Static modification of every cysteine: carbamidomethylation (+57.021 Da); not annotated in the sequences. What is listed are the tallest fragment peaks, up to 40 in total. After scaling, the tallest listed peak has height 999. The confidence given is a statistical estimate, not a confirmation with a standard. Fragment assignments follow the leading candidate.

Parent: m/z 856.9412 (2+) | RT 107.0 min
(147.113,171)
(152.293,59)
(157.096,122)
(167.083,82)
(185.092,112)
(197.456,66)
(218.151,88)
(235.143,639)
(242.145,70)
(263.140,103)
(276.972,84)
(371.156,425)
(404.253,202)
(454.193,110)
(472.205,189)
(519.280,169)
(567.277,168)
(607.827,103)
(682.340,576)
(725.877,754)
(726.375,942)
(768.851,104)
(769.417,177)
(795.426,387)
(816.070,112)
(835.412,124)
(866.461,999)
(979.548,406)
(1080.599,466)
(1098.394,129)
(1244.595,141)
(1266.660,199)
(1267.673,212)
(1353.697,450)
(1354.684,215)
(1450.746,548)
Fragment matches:
147.113	y1
404.253	y4
519.280	y5
682.340	y6
795.426	y7
866.461	y8
979.548	y9
1080.599	y10
1266.660	y12
1353.697	y13
1450.746	y14
725.877	y14^2
263.140	b2
235.143	a2
157.096	int. PS-28
167.083	int. PS-18
185.092	int. PS
371.156	int. PSGE
472.205	int. PSGET
726.375	y14^2 iso1
1267.673	y12 iso1
Peptide call: YVPSGETLAIYDASVK
Confidence: 0.99
Runners-up: none close
Calculated mass: 1711.8669 Da
Precursor mass error: +0.6 ppm
Intensity explained: 82%
From protein: Aconitate hydratase (B9G79_03475, A0A1Z3N5E4)
Protein's organism: Bdellovibrio bacteriovorus
Observed mass: 1711.868 Da

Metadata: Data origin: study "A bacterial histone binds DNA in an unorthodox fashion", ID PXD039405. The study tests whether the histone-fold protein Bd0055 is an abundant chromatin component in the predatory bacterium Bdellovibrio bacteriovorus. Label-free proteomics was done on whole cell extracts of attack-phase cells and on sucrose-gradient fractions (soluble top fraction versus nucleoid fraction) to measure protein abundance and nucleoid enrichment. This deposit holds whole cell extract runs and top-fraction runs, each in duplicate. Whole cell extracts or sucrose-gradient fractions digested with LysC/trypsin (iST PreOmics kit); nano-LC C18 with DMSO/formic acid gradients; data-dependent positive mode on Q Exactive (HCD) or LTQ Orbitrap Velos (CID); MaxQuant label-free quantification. Conditions of this sample: organism: Bdellovibrio bacteriovorus; material: cells; extract: whole cell extract; method: Q Exactive, HCD, 120 min gradient. Enzyme used for proteolysis: trypsin. Which fragmentation method? HCD.